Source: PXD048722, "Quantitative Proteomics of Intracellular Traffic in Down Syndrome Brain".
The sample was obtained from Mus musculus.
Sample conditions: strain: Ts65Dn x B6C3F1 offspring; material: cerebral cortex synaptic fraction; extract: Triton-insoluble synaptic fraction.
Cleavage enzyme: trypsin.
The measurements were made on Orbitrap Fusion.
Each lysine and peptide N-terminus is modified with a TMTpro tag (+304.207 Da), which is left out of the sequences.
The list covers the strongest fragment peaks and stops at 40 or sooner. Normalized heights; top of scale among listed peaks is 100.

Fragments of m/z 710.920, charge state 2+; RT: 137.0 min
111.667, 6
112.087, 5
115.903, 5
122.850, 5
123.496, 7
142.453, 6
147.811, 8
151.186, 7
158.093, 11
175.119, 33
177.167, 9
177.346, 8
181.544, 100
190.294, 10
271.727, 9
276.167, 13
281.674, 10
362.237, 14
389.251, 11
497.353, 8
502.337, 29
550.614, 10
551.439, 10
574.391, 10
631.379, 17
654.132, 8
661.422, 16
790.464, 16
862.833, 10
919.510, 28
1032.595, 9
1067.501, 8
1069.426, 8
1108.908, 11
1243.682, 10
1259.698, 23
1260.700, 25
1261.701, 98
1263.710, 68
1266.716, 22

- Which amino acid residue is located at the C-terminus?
  Arginine (R)

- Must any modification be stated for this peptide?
  Modifications to report: none.

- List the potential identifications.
  - GVLSEELLTR (0.99)

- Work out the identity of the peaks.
  175.119 = y1 | 276.167 = y2 | 389.251 = y3 | 502.337 = y4 | 631.379 = y5 | 362.237 = b1 | 574.391 = b3 | 661.422 = b4 | 790.464 = b5 | 919.510 = b6 | 1032.595 = b7 | 158.093 = y1-NH3 | 112.087 = Imm-R-NH3

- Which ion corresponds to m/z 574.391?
  m/z 574.391 is due to b3, that is, the first 3 residues (GVL), charge 1+.

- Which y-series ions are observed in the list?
  y1, y2, y3, y4 and y5.

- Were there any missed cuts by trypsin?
  None present.

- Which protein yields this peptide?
  Spermatogenesis-associated protein 2-like protein (Spata2l, Q8BNN1), residues 113 to 122.